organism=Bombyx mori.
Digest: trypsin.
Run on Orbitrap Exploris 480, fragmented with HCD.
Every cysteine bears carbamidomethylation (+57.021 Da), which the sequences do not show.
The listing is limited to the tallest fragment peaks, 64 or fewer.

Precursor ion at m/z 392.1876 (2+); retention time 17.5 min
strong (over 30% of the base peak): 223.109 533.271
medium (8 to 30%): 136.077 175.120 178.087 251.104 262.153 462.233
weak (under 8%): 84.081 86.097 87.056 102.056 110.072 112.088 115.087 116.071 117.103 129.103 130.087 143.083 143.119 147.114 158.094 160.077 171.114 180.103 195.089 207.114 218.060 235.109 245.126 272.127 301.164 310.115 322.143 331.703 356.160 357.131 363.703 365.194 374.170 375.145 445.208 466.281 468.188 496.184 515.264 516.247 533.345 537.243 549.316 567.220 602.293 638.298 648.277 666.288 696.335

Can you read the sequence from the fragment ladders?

The 2+ precursor ion, m/z 392.1876, has neutral mass 782.361 Da.

Stepping through the y ions from the C-terminus, beginning from water plus a proton (19.018):
y1 175.120: +156.102 = R
y2 262.153: +87.033 = S
y4 462.233: +200.080 = tentatively A + E, order unknown
y5 533.271: +71.038 = A
y6 696.335: +163.064 = Y
Delta mass, final y ion to intact peptide (MH+): 87.03 = S

b series, N-terminal residue first, counted from a proton (1.007):
b2 251.104: +250.097 = tentatively S + Y, order unknown
b3 322.143: +71.039 = A

So far the sequence reads SYA(200.080 Da)SR, with masses in place of the unread parts.

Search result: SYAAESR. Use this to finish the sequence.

200.080: AE, 200.080 by calculation
Its calculated mass is 782.356 Da, and the precursor gives 782.361.

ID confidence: confident
Ions assigned:
imm(E): 102.056
imm(R-NH3): 112.088
internal AA-CO: 115.087
imm(Y): 136.077
internal AA: 143.083
y1-NH3: 158.094
y1: 175.120
internal YA-CO: 207.114
a2: 223.109
internal YA: 235.109
y2-NH3: 245.126
b2: 251.104
y2: 262.153
internal AAE: 272.127
b3: 322.143
y3-NH3: 374.170
y4-NH3: 445.208
y4: 462.233
y5-H2O: 515.264
y5-NH3: 516.247
y5: 533.271
y6: 696.335